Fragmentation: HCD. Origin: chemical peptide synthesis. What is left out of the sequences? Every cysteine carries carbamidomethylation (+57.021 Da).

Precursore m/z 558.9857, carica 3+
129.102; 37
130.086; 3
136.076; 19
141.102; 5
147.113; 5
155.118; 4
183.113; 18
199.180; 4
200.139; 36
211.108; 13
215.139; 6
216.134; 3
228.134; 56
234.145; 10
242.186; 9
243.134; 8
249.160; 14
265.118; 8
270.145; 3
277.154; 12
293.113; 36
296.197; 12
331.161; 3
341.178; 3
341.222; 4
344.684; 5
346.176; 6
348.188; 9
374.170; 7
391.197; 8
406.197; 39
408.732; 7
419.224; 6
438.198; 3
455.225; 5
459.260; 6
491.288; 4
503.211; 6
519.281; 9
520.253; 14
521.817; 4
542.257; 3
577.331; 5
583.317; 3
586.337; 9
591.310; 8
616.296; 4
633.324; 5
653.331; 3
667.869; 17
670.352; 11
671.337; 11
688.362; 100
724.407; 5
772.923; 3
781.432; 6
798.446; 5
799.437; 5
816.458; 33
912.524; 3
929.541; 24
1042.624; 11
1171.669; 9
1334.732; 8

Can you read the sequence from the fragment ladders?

The precursor sits at m/z 558.9857 with charge 3+, so the neutral mass is 1673.935 Da.

Reading from the C-terminal end, the y series starts at water plus a proton (19.018):
y1 147.113: +128.095 = K
y2 234.145: +87.032 = S
y3 348.188: +114.043 = N
y4 419.224: +71.036 = A
y6 591.310: +172.086 = a gap that could be A + T
y7 688.362: +97.052 = P
y8 816.458: +128.096 = K
y9 929.541: +113.083 = L/I
y10 1042.624: +113.083 = L/I
y11 1171.669: +129.045 = E
y12 1334.732: +163.063 = Y
Delta (MH+ - last y): 340.21 = residues left unassigned

In the b series, reading runs from the N-terminus and begins at a proton (1.007):
b2 228.134: +227.127 = a gap that could be A + R, or L/I + N, or Q + V
b3 341.222: +113.088 = L/I
b5 633.324: +292.102 = a gap that could be E + Y

From these steps alone: <227.127>LYELLKP<172.086>ANSK. Leu and Ile weigh the same, so both are written L.

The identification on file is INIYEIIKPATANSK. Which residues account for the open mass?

227.127 Da is IN, whose residues add up to 227.127.
172.086 Da is AT, whose residues add up to 172.085.
The peptide's calculated mass is 1673.935 Da.

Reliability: 99%
What each peak is:
129.102 → y1-18
130.086 → y1-17
136.076 → Y immonium
147.113 → y1
200.139 → a2
211.108 → b2-17
215.139 → int EI-28
216.134 → y2-18
228.134 → b2
234.145 → y2
242.186 → int IK
243.134 → int EI
249.160 → int IY-28
265.118 → int YE-28
270.145 → int PAT
277.154 → int IY
293.113 → int YE
331.161 → y3-17
341.222 → b3
344.684 → y7^2
348.188 → y3
391.197 → int NIY
406.197 → int IYE
408.732 → y8^2
419.224 → y4
455.225 → int PATAN
519.281 → int IYEI
521.817 → y10^2
542.257 → int PATANS
577.331 → y11-18^2
586.337 → y11^2
591.310 → y6
616.296 → b5-17
633.324 → b5
667.869 → y12^2
670.352 → y7-18
671.337 → y7-17
688.362 → y7
724.407 → y13^2
772.923 → y14-17^2
781.432 → y14^2
798.446 → y8-18
799.437 → y8-17
816.458 → y8
929.541 → y9
1042.624 → y10
1171.669 → y11
1334.732 → y12